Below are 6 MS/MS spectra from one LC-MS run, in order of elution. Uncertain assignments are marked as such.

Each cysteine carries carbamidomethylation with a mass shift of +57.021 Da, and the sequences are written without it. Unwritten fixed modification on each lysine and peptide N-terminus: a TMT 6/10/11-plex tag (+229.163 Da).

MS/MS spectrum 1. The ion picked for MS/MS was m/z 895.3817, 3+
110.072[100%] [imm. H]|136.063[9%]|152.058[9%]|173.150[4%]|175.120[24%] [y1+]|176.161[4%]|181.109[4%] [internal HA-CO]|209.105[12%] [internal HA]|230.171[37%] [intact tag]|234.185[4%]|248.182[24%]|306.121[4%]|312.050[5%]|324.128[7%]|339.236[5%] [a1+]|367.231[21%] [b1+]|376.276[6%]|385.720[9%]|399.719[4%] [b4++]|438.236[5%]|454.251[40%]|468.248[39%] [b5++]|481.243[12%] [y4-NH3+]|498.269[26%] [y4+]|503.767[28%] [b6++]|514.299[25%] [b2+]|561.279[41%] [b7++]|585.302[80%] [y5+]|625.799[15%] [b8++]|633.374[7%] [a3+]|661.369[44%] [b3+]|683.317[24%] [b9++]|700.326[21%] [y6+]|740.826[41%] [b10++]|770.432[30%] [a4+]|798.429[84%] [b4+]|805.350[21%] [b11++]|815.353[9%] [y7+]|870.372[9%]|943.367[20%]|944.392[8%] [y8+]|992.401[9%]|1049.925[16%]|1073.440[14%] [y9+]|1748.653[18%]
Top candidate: HFFHHADEDDEEEDDSPPER via the M+2 peak - 99%

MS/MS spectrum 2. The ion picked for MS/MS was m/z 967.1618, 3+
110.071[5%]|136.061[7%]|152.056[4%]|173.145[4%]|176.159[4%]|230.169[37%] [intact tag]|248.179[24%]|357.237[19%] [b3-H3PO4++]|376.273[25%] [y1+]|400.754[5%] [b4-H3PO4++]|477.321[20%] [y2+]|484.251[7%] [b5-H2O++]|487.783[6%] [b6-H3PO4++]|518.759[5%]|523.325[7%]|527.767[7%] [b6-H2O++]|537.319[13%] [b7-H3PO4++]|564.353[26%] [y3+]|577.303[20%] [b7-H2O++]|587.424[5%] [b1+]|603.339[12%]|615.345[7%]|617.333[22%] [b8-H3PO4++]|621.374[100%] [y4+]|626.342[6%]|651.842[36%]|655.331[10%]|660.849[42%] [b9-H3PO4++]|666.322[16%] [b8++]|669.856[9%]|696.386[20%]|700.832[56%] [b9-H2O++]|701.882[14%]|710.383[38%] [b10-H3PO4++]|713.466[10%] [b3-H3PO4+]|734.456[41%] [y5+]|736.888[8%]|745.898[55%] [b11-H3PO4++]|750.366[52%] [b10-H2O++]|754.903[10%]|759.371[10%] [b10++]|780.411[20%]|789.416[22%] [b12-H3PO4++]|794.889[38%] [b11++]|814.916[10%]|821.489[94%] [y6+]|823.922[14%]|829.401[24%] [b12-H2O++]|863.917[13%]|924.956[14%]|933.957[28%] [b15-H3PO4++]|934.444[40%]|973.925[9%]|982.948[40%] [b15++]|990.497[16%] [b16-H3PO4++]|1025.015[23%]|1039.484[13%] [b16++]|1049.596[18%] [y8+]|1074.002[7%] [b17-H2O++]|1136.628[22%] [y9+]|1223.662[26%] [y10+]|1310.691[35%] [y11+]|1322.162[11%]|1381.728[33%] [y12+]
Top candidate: KGS[Phospho]SSSVCSVASSSDISLGSTK via the M+1 peak - 90%; else KGSS[Phospho]SSVCSVASSSDISLGSTK via the M+1 peak - 5%

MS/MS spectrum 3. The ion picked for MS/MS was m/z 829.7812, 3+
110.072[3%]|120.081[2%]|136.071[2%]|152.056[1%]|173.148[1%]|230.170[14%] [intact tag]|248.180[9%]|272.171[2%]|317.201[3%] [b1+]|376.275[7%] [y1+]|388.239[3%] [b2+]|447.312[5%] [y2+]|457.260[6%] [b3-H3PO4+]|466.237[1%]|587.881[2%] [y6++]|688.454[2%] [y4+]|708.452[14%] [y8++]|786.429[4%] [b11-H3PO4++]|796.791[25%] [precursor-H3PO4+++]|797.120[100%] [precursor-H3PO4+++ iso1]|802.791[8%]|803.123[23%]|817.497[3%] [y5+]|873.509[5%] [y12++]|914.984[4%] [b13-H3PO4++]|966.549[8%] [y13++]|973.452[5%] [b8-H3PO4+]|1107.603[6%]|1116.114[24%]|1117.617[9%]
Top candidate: SAS[Phospho]WGSADQLKEQIAK via the M+1 peak - 98%

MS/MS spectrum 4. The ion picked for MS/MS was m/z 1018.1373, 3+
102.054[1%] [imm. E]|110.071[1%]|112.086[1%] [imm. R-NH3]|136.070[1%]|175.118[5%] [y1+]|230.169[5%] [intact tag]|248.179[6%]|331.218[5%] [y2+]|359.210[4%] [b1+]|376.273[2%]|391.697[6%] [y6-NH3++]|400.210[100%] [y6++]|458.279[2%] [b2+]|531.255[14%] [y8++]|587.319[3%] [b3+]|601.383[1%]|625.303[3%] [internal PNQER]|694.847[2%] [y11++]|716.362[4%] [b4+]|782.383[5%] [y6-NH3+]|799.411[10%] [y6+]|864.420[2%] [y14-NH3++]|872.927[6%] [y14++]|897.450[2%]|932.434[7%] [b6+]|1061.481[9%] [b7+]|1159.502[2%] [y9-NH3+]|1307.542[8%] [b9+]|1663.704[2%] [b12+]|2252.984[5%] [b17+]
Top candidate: EVEETDEMDQVELVDFDPNQERR via the M+1 peak - 99%

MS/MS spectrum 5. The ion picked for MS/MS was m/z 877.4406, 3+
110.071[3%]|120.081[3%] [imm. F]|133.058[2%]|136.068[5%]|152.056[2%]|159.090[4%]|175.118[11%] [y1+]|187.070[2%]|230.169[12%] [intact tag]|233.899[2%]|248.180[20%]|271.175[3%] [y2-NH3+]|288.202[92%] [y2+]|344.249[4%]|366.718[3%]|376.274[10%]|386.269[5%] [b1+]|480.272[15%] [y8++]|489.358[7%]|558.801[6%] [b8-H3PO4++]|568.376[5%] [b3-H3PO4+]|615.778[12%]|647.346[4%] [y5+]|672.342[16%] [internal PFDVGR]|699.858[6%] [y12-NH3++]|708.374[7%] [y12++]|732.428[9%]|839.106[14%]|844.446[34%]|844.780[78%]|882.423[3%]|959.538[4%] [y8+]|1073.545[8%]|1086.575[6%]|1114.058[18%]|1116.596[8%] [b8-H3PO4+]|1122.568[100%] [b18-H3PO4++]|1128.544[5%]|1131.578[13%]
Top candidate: RLS[Phospho]FEASNPPFDVGRPFDLR via the M+1 peak - 70%; else RLSFEAS[Phospho]NPPFDVGRPFDLR via the M+1 peak - 15%

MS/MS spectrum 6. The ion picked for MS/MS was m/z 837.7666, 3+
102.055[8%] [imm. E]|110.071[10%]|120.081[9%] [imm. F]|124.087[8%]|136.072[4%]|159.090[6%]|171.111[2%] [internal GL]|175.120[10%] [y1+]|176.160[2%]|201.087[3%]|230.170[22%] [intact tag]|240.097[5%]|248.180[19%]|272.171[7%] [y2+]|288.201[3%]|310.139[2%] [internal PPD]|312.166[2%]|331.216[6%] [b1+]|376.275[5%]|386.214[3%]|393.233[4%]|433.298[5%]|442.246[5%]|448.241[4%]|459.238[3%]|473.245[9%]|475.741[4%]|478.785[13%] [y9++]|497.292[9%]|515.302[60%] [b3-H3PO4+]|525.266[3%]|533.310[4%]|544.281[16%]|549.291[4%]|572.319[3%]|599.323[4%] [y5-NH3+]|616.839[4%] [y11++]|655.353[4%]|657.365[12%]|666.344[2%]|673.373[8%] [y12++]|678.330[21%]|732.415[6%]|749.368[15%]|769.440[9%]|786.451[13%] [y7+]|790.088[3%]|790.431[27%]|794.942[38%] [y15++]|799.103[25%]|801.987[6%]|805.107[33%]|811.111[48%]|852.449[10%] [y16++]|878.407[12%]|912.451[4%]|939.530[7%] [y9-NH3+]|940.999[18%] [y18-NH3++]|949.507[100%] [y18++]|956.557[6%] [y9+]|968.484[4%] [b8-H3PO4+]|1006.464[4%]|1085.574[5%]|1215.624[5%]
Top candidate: TTT[Phospho]PPDSGVLFEGLGISTRPR via the M+1 peak - 95%; else TT[Phospho]TPPDSGVLFEGLGISTRPR via the M+1 peak - 5%

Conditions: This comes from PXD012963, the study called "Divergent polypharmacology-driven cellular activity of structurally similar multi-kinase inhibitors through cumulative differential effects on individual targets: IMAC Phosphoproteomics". Sample from Homo sapiens. H1155 cells treated 3 h with 1 µM drug or DMSO; TMT 6-plex labelling, basic pH reversed-phase fractionation into 12 fractions, IMAC phosphopeptide enrichment; nano C18 LC, 120 min gradient, Q Exactive Plus data-dependent MS/MS. Sample details: strain: NCI-H1155; material: cells; health: lung cancer cell line; dose: 1 µM; time: 3 h; extract: IMAC phosphopeptide enrichment; tmt channels: DMSO vehicle, foretinib, cabozantinib (duplicates each). The digest was prepared with trypsin.